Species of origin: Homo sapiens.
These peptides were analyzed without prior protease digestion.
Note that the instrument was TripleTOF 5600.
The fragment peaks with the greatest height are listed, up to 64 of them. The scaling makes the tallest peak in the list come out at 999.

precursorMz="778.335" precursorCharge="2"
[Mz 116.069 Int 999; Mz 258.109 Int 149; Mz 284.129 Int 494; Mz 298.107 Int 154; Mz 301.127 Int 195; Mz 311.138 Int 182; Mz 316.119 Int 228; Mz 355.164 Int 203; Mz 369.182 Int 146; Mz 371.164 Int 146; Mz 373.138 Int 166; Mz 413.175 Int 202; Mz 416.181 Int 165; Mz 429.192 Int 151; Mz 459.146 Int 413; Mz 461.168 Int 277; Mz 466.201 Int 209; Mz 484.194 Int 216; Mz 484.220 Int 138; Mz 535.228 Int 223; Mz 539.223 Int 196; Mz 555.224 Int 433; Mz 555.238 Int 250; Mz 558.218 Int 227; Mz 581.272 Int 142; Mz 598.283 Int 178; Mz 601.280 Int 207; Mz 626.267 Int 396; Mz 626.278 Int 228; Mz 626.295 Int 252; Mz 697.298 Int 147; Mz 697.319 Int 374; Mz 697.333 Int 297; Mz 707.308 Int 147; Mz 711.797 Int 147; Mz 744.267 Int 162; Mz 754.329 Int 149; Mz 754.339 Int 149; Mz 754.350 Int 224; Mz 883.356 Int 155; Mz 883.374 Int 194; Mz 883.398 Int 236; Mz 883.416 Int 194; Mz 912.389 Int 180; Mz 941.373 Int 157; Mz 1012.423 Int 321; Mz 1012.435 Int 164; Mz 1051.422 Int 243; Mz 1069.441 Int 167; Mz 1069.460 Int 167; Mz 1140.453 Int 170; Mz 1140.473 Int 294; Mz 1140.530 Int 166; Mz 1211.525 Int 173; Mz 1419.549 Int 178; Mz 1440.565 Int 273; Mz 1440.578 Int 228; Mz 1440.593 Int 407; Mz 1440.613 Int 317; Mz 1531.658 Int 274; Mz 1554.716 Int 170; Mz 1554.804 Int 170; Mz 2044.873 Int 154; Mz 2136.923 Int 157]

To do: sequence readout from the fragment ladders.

The precursor m/z of 778.335 at charge 2+ translates to a neutral mass of 1554.655 Da.

We read the b series from the N-terminus, starting from a proton (1.007):
b? 355.164: +354.157 = a gap (residues unknown)
b? 484.194: +129.030 = E
b? 555.238: +71.044 = A
b? 626.278: +71.040 = A
b? 697.319: +71.041 = A
b? 754.339: +57.020 = G
b? 883.374: +129.035 = E
b? 1012.423: +129.049 = E
b? 1069.441: +57.018 = G
b? 1140.473: +71.032 = A
b? 1211.525: +71.052 = A
b? 1440.593: +229.068 = a gap that could be D + N
Last b -> MH+ - H2O (whole peptide): 97.06 = P

Reading, N- to C-terminus: {354.157}EAAAGEEGAA{229.068}P (unresolved stretches are given as masses).

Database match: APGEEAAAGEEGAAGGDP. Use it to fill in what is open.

354.157 Da is APGE, whose residues add up to 354.154.
229.068 Da is GGD, whose residues add up to 229.070.
Peptide mass: 1554.643 Da (calculated).

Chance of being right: 99%
Interpreted peaks:
116.069 y1 +P
416.181 y5
355.164 b4
484.194 b5 +E
555.238 b6 +A
626.278 b7 +A
697.319 b8 +A
754.339 b9 +G
883.374 b10 +E
1012.423 b11 +E
1069.441 b12 +G
1140.473 b13 +A
1211.525 b14 +A
1440.593 b17 +GGD
912.389 y11-18
466.201 b5-18
1051.422 b12-18
598.283 a7
258.109 AGE internal
284.129 PGE internal
298.107 GEE-18 internal
316.119 GEE internal
373.138 GEEG internal